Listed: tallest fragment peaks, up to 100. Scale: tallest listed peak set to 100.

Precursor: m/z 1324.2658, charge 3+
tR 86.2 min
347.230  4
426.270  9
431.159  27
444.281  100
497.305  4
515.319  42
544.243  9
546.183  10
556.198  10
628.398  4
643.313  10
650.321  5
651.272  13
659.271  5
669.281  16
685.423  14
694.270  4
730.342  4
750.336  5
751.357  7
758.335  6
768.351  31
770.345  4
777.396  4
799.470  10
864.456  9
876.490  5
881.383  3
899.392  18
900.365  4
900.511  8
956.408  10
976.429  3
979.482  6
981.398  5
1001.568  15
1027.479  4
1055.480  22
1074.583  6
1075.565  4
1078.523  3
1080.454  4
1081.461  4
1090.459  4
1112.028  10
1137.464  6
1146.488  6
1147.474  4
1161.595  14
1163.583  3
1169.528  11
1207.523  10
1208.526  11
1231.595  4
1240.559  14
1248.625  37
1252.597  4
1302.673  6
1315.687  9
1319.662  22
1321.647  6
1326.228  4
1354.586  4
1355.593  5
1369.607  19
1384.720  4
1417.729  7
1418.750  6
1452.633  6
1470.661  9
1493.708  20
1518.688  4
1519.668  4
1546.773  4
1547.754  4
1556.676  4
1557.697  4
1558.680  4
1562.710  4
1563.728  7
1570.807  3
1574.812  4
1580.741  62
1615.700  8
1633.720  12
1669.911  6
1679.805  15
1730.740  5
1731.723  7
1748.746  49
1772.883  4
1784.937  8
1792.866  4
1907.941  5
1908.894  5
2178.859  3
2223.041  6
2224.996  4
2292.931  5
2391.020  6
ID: DDSHTIVMGVNAETYDPSMDLVSC(pam)ASC(cam)TTNGLAPTVK [0.90]
Modifications: propionamide on C24 and carbamidomethylation on C27
Molecular formula: C164H264N44O62S4
Theoretical neutral mass: 3969.7741 Da
Precursor error: +0.4 ppm
Backbone bonds with an ion: 27 of 36
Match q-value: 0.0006
Protein match: Glyceraldehyde-3-phosphate dehydrogenase (GAP, D7FSU9)
Species: Ectocarpus siliculosus
Neutral mass: 3969.776 Da
Peak assignments: 347.230 = y3 | 426.270 = y4-H2O | 431.159 = internal DPSM | 444.281 = y4 | 497.305 = y5-H2O | 515.319 = y5 | 544.243 = internal PSMDL | 556.198 = b5 | 628.398 = y6 | 643.313 = internal PSMDLV | 651.272 = b6-H2O | 669.281 = b6 | 685.423 = y7 | 750.336 = b7-H2O | 768.351 = b7 | 799.470 = y8 | 881.383 = b8-H2O | 899.392 = b8 | 900.511 = y9 | 956.408 = b9 | 1001.568 = y10 | 1055.480 = b10 | 1112.028 = y21 2+ | 1146.488 = b21 2+ | 1161.595 = y11 | 1169.528 = b11 | 1231.595 = y12-NH3 | 1240.559 = b12 | 1248.625 = y12 | 1319.662 = y13 | 1369.607 = b13 | 1452.633 = b14-H2O | 1470.661 = b14 | 1493.708 = y14 | 1562.710 = y15-H2O | 1563.728 = y15-NH3 | 1580.741 = y15 | 1615.700 = b15-H2O | 1633.720 = b15 | 1679.805 = y16 | 1730.740 = b16-H2O | 1731.723 = b16-NH3 | 1748.746 = b16 | 1907.941 = y18 | 2223.041 = y21 | 2391.020 = b22

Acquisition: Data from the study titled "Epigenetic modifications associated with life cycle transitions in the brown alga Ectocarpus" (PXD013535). Origin (species): Ectocarpus siliculosus. Sample details: strain: Ec32; material: histones from isolated nuclei; extract: acid-extracted histones, SDS-PAGE gel band, protease digest. Digested with trypsin. The fragmentation method was HCD, and the measurements were made on Q Exactive HF-X.